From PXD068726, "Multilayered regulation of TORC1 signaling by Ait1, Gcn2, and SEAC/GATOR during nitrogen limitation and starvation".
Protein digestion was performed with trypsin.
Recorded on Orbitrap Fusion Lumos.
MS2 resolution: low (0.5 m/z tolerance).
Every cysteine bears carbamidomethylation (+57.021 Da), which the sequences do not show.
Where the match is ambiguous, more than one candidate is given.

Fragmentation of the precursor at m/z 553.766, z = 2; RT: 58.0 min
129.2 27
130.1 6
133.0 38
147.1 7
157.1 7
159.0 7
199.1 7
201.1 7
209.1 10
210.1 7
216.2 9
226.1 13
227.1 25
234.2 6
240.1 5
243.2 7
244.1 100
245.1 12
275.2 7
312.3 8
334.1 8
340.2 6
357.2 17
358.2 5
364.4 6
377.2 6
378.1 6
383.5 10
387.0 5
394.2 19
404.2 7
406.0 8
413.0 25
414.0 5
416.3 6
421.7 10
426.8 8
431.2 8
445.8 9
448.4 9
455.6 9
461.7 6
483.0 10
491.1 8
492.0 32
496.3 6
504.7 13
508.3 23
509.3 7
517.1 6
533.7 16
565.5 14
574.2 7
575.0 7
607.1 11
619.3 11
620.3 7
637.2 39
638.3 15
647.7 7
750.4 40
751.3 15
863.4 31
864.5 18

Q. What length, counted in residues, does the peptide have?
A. 9 residues.

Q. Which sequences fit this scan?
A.
#1 DQLIENCSK 0.99

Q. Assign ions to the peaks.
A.
ion	m/z
y1	147.1
y2	234.2
y3	394.2
y4	508.3
y5	637.2
y6	750.4
y7	863.4
y8++	496.3
b2	244.1
b3	357.2
y1-H2O	129.2
y3-NH3	377.2
y5-H2O	619.3
b2-H2O	226.1
b2-NH3	227.1
b3-NH3	340.2
a2 or y2-H2O	216.2
b3 M+1	358.2
y4 M+1	509.3
y5 M+1	638.3
y6 M+1	751.3
y7 M+1	864.5